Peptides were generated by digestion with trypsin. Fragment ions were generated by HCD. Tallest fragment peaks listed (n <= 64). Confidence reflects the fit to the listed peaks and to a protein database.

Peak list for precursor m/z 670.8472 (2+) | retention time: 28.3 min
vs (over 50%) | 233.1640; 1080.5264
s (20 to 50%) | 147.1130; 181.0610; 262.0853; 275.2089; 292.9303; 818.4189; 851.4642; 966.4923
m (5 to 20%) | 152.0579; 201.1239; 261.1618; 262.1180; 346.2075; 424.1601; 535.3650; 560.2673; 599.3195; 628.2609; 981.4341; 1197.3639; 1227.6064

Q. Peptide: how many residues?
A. It has 11 residues.

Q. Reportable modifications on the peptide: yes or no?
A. Negative.

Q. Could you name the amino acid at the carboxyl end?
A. K, that is, lysine.

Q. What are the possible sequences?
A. LFNDSNDFLKK (confidence 99%)

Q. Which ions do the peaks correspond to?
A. 147.1130: y1, 233.1640: a2, 261.1618: b2, 262.1180: internal FN, 275.2089: y2, 535.3650: y4, 851.4642: y7, 966.4923: y8, 1080.5264: y9, 1227.6064: y10